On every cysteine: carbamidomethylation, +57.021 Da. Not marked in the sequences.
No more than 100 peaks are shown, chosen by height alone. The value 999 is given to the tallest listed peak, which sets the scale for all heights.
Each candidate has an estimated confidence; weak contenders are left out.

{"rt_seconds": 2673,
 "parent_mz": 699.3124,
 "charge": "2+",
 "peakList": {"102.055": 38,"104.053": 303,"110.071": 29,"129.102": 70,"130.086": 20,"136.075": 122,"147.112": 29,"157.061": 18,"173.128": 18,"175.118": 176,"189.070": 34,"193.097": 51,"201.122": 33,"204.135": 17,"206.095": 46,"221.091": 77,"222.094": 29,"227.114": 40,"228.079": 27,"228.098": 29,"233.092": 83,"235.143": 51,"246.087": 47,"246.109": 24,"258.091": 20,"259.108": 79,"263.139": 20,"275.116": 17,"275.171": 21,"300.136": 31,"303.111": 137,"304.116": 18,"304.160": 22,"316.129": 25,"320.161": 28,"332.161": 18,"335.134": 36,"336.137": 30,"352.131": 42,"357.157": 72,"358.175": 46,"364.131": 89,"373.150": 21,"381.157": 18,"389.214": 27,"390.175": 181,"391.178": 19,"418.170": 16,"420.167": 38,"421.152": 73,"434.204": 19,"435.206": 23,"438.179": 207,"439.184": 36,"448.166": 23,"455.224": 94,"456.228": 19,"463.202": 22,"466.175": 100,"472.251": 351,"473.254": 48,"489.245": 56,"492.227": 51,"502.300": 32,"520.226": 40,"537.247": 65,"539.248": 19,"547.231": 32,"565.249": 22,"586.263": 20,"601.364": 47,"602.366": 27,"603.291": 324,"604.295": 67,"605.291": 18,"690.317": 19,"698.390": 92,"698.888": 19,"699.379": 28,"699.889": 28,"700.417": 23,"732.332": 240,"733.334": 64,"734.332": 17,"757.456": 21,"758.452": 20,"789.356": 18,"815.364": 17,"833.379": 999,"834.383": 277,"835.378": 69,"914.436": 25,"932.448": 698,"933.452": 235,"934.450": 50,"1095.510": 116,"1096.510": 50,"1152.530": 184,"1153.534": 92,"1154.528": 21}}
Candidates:
1. GGMGYVTEMPAER, 99%
PTMs: none; Calculated mass: 1396.6115 Da; Mass error: -0.9 ppm; Explained intensity: 75%; Source protein: Short-chain specific acyl-CoA dehydrogenase, mitochondrial (ACADS, P16219); Location: 368-380; Organism: Homo sapiens; Order taken from the database: G1-M3, P10-A11
Peak assignments: [(175.118, "y1"), (304.160, "y2"), (472.251, "y4"), (603.291, "y5"), (732.332, "y6"), (833.379, "y7"), (932.448, "y8"), (1095.510, "y9"), (1152.530, "y10"), (246.087, "b3"), (303.111, "b4"), (466.175, "b5"), (358.175, "y3-NH3"), (455.224, "y4-NH3"), (586.263, "y5-NH3"), (815.364, "y7-H2O"), (914.436, "y8-H2O"), (228.079, "b3-H2O"), (448.166, "b5-H2O"), (547.231, "b6-H2O"), (275.116, "a4"), (438.179, "a5"), (173.128, "internal-VT-CO"), (189.070, "internal-GM"), (193.097, "internal-GY-CO"), (201.122, "internal-VT"), (221.091, "internal-GY"), (235.143, "internal-YV-CO"), (263.139, "internal-YV"), (300.136, "internal-MPA"), (320.161, "internal-GYV"), (352.131, "internal-MGY"), (102.055, "immonium E"), (104.053, "immonium M"), (136.075, "immonium Y"), (222.094, "internal-GY 13C"), (304.116, "b4 13C"), (439.184, "a5 13C"), (456.228, "y4-NH3 13C"), (473.254, "y4 13C"), (604.295, "y5 13C"), (733.334, "y6 13C"), (734.332, "y6 13C2"), (834.383, "y7 13C"), (933.452, "y8 13C"), (934.450, "y8 13C2"), (1096.510, "y9 13C"), (1153.534, "y10 13C"), (1154.528, "y10 13C2")]

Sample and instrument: The biological material was derived from Homo sapiens. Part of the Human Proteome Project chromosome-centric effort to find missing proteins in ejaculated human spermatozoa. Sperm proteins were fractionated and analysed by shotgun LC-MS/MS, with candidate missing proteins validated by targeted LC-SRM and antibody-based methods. Fragmentation | HCD.